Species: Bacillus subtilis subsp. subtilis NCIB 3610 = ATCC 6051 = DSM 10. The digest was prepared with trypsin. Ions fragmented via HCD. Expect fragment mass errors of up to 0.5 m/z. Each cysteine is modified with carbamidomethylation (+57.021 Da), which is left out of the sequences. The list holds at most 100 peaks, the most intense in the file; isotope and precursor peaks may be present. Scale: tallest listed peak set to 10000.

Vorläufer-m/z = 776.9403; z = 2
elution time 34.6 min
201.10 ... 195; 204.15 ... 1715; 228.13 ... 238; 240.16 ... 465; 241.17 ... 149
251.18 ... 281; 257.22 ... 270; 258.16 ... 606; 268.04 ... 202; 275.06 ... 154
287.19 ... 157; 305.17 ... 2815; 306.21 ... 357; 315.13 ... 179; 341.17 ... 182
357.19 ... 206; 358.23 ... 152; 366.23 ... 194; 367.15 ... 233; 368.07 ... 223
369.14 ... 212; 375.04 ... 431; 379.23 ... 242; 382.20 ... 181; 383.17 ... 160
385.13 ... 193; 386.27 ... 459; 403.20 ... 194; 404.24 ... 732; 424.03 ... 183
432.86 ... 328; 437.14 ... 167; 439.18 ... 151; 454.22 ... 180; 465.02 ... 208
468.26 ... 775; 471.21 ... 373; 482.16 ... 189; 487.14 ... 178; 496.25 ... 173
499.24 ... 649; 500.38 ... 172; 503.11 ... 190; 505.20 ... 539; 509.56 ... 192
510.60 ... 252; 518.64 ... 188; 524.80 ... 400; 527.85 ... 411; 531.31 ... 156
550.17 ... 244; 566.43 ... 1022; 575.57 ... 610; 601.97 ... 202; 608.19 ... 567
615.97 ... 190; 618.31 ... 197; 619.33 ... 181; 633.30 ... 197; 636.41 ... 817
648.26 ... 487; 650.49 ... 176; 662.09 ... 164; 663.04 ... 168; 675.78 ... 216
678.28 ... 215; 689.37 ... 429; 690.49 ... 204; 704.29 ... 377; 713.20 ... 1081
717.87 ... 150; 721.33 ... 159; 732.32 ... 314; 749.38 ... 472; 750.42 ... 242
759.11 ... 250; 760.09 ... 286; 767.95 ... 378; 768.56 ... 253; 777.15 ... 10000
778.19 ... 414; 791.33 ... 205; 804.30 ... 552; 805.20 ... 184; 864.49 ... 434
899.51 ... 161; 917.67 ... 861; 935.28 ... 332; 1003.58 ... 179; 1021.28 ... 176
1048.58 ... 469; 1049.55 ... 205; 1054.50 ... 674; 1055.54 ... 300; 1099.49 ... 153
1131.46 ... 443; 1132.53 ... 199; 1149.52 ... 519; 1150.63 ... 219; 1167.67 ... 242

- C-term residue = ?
  Lysine, i.e. K.

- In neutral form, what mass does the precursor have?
  1551.866 Da = 2 × (m/z − 1.00728).

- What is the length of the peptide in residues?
  Length: 15 residues.

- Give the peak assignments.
  - 204.15: y2
- 240.16: b2-18
- 258.16: b2
- 305.17: y3
- 315.13: b3
- 404.24: y4
- 432.86: b8^2+
- 468.26: b9^2+
- 471.21: a5
- 482.16: b5-17
- 499.24: b5
- 500.38: b5 isotope
- 505.20: y5
- 524.80: b10^2+
- 527.85: y10^2+
- 566.43: b11-18^2+
- 636.41: b6
- 648.26: y13^2+
- 689.37: y7
- 690.49: y7 isotope
- 713.20: y14^2+
- 732.32: b7-17
- 749.38: b7
- 750.42: b7 isotope
- 767.95: precursor-18^2+
- 804.30: y8
- 805.20: y8 isotope
- 864.49: b8
- 899.51: y9-18
- 917.67: y9
- 1048.58: b10
- 1049.55: b10 isotope
- 1054.50: y10
- 1055.54: y10 isotope
- 1149.52: b11
- 1167.67: y11

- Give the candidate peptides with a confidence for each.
  KEGALHLDALTVTGK
Conf.: very high
Next best: none